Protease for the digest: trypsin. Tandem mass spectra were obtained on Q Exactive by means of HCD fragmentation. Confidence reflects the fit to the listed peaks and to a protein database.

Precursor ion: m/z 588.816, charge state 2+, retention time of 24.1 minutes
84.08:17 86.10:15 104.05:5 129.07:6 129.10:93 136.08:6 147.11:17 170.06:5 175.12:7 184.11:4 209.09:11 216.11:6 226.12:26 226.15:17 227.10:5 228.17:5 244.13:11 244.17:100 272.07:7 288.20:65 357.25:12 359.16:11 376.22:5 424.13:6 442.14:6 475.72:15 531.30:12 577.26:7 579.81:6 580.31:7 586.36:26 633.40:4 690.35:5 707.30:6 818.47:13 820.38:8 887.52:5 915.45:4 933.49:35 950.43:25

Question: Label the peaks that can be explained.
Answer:
244.17 → y2
129.10 → y1-H2O
933.49 → y8
226.12 → b2-H2O
147.11 → y1
226.15 → y2-H2O
84.08 → imm(K-NH3)
86.10 → imm(L/I)
818.47 → y7
357.25 → y3
531.30 → y9^2+
244.13 → b2
359.16 → b3
820.38 → b7
580.31 → precursor-NH3^2+
579.81 → precursor-H2O^2+
136.08 → imm(Y)
707.30 → b6
227.10 → b2-NH3
915.45 → b8-H2O
633.40 → y5

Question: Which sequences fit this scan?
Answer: DKDGQYLLPK
Estimated confidence: secure, 99%
Other possibilities: none

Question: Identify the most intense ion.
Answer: m/z 244.17 is y2: the last 2 residues (PK), charge 1+.

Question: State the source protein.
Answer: 6-phosphogluconate dehydrogenase, decarboxylating (PSYICH_LOCUS13550, A0A9P0D8A9), residues 243 to 252.

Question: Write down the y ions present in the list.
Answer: y1, y2, y3, y5, y7, y8 and y9.